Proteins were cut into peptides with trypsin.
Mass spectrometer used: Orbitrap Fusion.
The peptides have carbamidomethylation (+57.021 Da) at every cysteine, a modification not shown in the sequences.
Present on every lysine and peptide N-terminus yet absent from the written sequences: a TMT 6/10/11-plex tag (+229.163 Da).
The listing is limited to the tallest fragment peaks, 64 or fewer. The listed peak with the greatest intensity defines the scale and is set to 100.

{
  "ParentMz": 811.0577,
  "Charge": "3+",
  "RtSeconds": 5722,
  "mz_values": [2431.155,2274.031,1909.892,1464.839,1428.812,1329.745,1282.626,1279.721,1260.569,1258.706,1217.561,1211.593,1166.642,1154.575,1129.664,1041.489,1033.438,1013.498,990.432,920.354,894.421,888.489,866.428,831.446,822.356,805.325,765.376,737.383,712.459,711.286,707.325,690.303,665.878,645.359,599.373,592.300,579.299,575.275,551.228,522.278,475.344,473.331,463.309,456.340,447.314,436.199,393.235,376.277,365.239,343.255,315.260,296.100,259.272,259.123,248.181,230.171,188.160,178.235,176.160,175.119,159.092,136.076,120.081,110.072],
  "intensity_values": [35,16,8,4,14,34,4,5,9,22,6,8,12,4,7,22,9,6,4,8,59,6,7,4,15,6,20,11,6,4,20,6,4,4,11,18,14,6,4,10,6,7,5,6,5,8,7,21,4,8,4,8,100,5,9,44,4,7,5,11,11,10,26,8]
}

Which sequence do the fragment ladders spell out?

The neutral mass is 2430.151 Da for the 3+ precursor at m/z 811.0577.

y series (read from the C-terminus; start 19.018, water plus a proton):
y1 175.119: +156.101 = R
y3 436.199: +261.080 = a gap consistent with C(+57.02) + T, or M(+15.99) + N
y4 592.300: +156.101 = R
y5 707.325: +115.025 = D
y6 822.356: +115.031 = D
y? 1909.892: +1087.536 = an unassigned stretch
Last y ion to whole peptide (MH+): 521.27 = a gap consistent with E + Y, after taking off the terminal +229.16

b fragments, read from the N-terminus, starting with one proton (1.007):
b1 393.235: +392.228 = Y with the terminal +229.16
b2 522.278: +129.043 = E
b3 579.299: +57.021 = G
b4 765.376: +186.077 = W
b5 894.421: +129.045 = E
b6 1041.489: +147.068 = F
b7 1154.575: +113.086 = L/I
b8 1211.593: +57.018 = G
b9 1282.626: +71.033 = A

Across the two ladders, b 1282.626 to the complement of y 822.356: 327.18 = an unassigned stretch

Result: YEGWEFLGA[327.18 Da]DDR[261.080 Da]R, incomplete where a mass is shown. L = Leu or Ile.

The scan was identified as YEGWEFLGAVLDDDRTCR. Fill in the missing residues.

327.18: VLD, 327.179 by calculation
261.080: TC(+57.02), 261.078 by calculation
The whole peptide comes to 2430.148 Da, against 2430.151 measured.

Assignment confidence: 99%
Peaks accounted for: 894.421 [b5], 230.171 [tag ion], 2431.155 [precursor], 120.081 [imm F], 1041.489 [b6], 765.376 [b4], 707.325 [y5], 592.300 [y4], 822.356 [y6], 579.299 [b3], 737.383 [a4], 159.092 [imm W], 175.119 [y1], 522.278 [b2], 136.076 [imm Y], 1260.569 [y11-NH3], 1033.438 [y8-NH3], 1909.892 [y16], 1211.593 [b8], 920.354 [y7-NH3], 436.199 [y3], 866.428 [a5], 393.235 [b1], 690.303 [y5-NH3], 575.275 [y9^2+], 805.325 [y6-NH3], 1013.498 [a6], 365.239 [a1], 1282.626 [b9], 1154.575 [b7]